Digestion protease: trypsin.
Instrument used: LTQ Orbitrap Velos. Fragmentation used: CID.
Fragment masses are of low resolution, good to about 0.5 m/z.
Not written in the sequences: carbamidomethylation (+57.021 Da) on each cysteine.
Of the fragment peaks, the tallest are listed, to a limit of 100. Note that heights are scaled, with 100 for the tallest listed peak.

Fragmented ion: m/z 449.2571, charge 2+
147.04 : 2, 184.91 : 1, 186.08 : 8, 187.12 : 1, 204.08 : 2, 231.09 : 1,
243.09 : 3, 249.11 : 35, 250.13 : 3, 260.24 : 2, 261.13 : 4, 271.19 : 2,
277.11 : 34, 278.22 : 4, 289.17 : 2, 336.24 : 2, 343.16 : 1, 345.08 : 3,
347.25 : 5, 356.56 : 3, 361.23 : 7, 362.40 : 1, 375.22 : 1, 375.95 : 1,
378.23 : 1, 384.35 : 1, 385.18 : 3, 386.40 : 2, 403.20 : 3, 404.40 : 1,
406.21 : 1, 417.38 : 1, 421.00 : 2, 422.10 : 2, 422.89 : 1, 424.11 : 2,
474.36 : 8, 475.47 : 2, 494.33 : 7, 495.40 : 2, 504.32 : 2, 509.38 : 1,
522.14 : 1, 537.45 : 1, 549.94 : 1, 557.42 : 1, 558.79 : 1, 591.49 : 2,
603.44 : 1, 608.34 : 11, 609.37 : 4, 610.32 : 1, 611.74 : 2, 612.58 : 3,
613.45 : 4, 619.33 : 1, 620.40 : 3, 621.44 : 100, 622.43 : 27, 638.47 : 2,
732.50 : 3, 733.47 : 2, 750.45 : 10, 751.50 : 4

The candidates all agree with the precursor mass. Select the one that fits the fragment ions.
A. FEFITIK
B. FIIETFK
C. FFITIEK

Answer: A

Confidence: near certain, 99%
Fragment matches:
ion	m/z
y1	147.04
a2	249.11
y2	260.24
b2	277.11
y3	361.23
y3 isotope	362.40
y4	474.36
y4 isotope	475.47
b5-H2O	620.40
y5	621.44
y5 isotope	622.43
y6-H2O	732.50
y6	750.45